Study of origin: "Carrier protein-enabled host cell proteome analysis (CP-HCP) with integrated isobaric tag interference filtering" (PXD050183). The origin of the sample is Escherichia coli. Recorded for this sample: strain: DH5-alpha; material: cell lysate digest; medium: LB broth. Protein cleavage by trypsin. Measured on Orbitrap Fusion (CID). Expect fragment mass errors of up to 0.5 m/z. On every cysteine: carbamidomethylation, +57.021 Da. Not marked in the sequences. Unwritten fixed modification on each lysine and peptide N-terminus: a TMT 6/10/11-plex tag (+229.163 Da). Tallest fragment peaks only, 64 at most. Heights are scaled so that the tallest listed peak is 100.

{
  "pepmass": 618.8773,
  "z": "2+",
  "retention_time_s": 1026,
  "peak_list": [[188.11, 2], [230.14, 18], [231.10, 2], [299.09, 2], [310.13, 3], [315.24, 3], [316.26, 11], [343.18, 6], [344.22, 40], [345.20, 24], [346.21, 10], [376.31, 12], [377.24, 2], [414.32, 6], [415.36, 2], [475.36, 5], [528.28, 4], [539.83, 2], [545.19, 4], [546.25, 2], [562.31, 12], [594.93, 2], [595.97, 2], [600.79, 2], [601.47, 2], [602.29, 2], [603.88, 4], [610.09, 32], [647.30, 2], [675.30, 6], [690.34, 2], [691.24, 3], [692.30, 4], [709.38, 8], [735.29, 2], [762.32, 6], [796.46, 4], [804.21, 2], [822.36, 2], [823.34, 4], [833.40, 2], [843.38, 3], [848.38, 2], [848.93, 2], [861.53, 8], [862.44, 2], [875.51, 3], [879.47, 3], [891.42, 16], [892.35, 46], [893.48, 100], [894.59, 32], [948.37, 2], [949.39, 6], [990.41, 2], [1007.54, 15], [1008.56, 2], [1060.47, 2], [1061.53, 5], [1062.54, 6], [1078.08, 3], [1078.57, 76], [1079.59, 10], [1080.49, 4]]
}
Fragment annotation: a1 316.26, b1 344.22, y1 376.31, y1 isotope 377.24, y2 475.36, b3 528.28, y3 562.31, precursor-H2O^2+ 610.09, b4 675.30, y4-NH3 692.30, y4 709.38, b5 762.32, y5 796.46, b6-H2O 843.38, b6 861.53, b6 isotope 862.44, y6-H2O 875.51, y6 893.48, y6 isotope 894.59
Candidate: NPSFSVK, probability 99%
Theoretical neutral mass: 1235.7280 Da | Mass error: +9.8 ppm | Matched intensity: 48% | Observed mass: 1235.740 Da | Residues whose order the peaks leave open: none